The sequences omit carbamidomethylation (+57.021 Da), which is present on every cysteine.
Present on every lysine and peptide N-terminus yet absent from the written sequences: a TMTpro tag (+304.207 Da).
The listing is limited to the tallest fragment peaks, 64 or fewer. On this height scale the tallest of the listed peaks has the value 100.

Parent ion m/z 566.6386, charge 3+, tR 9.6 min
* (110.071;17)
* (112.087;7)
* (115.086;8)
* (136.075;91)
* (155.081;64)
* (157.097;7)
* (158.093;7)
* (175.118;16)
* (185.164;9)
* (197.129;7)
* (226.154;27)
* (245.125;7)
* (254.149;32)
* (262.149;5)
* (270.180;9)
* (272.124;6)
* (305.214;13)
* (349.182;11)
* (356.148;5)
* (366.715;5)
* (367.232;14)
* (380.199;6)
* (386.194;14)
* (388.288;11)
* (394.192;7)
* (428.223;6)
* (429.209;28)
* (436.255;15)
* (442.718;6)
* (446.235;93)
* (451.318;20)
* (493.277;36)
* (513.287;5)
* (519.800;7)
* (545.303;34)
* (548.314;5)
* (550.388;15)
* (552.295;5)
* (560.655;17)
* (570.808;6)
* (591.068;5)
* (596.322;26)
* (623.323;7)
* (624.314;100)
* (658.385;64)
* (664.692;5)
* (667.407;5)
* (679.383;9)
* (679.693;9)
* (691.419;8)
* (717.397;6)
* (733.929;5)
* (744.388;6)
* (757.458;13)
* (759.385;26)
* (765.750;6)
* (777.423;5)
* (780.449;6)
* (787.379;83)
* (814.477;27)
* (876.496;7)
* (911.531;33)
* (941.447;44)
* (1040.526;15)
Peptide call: MGMYPGVLVPSSR
Conf.: 0.99
Other contenders: none
Modifications: only the fixed ones
Share of listed intensity explained: 77%
Bonds covered: 12 of 12
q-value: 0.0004
Protein match: Arylsulfatase A (ARSA, P15289)
Species: Homo sapiens
Observed mass: 1696.894 Da
Peak identities: 112.087 imm. R-NH3 | 136.075 imm. Y | 155.081 int PG | 157.097 int GV | 158.093 y1-NH3 | 175.118 y1 | 197.129 int VP | 245.125 y2-NH3 | 254.149 int PGV | 262.149 y2 | 270.180 int GVL | 272.124 int PSS | 305.214 cleaved tag | 349.182 y3 | 367.232 int PGVL | 428.223 y4-H2O | 429.209 y4-NH3 | 436.255 b1 | 446.235 y4 | 493.277 b2 | 545.303 y5 | 596.322 a3 | 623.323 y12-NH3++ | 624.314 b3 | 658.385 y6 | 757.458 y7 | 759.385 a4 | 787.379 b4 | 814.477 y8 | 911.531 y9 | 941.447 b6 | 1040.526 b7

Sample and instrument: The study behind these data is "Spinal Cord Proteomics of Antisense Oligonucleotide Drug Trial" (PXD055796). organism=Homo sapiens. Conditions of this sample: run type: fraction series; material: spinal cord tissue; extract: high-pH reversed-phase peptide fraction; fraction: 23. For digestion, trypsin was used. The peptide ions were fragmented by HCD; the mass spectrometer was Orbitrap Astral.